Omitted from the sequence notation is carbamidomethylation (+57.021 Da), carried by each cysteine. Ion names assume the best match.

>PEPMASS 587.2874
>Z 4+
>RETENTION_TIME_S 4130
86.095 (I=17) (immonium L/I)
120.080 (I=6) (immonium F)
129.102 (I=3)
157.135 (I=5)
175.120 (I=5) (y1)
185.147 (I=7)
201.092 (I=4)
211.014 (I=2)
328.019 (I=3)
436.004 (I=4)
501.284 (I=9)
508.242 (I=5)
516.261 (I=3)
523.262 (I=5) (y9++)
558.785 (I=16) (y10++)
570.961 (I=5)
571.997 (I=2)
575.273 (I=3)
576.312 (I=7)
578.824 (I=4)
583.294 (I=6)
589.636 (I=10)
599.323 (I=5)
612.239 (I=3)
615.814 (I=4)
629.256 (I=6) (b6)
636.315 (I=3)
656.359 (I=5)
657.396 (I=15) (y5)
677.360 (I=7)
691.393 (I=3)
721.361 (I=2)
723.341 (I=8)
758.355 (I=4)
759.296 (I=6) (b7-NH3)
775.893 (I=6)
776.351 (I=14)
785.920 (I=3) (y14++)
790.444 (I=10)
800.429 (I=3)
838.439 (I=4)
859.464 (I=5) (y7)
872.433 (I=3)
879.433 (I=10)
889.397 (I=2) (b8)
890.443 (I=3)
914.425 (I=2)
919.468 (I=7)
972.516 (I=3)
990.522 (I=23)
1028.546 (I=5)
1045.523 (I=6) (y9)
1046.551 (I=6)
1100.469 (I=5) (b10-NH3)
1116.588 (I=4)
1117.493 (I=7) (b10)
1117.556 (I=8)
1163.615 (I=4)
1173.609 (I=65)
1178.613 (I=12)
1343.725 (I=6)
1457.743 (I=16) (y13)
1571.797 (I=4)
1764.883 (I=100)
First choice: ANAEDQFLNNLAGESDPEKKR, high, 90%
Modifications: none
Precursor mass error: -1.8 ppm
Explained intensity: 22%
Backbone bonds with an ion: 9 of 20
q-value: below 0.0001
Source protein: GMP synthase [glutamine-hydrolyzing] (guaA, C3K1K0)
Location: 288-308
Precursor neutral mass: 2345.120 Da
Order not fixed by the main ion series: A1-Q6, G13-E14, S15-D16, P17-K20

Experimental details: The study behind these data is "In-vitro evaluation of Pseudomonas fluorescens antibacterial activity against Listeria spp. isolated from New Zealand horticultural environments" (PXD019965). The origin of the sample is Pseudomonas fluorescens. Conditions of this sample: material: cells; medium: BHI broth; time: 24 h growth; extract: whole-cell lysate, tryptic digest. Proteins were digested with trypsin. Source instrument: TripleTOF 6600.